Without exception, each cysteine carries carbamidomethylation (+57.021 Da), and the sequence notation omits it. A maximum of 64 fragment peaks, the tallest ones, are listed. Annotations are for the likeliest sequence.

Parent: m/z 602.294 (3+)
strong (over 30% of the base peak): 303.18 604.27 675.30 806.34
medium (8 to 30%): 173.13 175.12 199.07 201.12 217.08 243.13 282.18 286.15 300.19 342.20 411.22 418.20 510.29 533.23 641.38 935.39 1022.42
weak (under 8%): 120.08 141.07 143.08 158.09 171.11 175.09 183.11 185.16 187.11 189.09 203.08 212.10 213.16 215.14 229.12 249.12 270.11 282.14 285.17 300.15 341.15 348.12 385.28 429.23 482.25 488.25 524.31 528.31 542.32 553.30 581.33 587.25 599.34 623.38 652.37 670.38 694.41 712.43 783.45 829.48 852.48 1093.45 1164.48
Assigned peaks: internal AA 143.08; y1-NH3 158.09; internal VA 171.11; a2 173.13; internal MA-CO 175.09; y1 175.12; b2-H2O 183.11; internal VI-CO 185.16; internal SV 187.11; internal SE-CO 189.09; internal SE-H2O 199.07; b2 201.12; internal MA 203.08; internal VI 213.16; internal IE-CO 215.14; internal SE 217.08; internal EV 229.12; internal IE 243.13; internal EVA-H2O 282.14; b3-H2O 282.18; y2-H2O 285.17; y2-NH3 286.15; internal EVA 300.15; b3 300.19; y2 303.18; internal VIE 342.20; internal SEM 348.12; y3 418.20; internal SVIE 429.23; y4 533.23; b5 542.32; y5 604.27; b6-H2O 623.38; b6 641.38; y6 675.30; b7-H2O 694.41; b7 712.43; b8 783.45; y7 806.34; b9-H2O 852.48; y8 935.39; y9 1022.42; y10 1093.45; y11 1164.48
Rank 1: LSVIEVAASEMAADDQR
Confidence: 98%
Chemical formula: C74H125N21O29S
Cleavages seen: 14 of 16
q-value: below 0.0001
Protein match: Protein phosphatase Slingshot homolog 2 (Ssh2, Q5SW75)
Observed mass: 1803.860 Da
Order not shown by the fragments: L1-S2, I4-E5

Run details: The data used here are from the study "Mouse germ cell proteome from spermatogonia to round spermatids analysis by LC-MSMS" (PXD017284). Organism of origin: Mus musculus. The sample: material: male germ cells; time: round spermatids; fraction: fraction 1. The digesting enzyme was trypsin. Acquired on Q Exactive HF with HCD.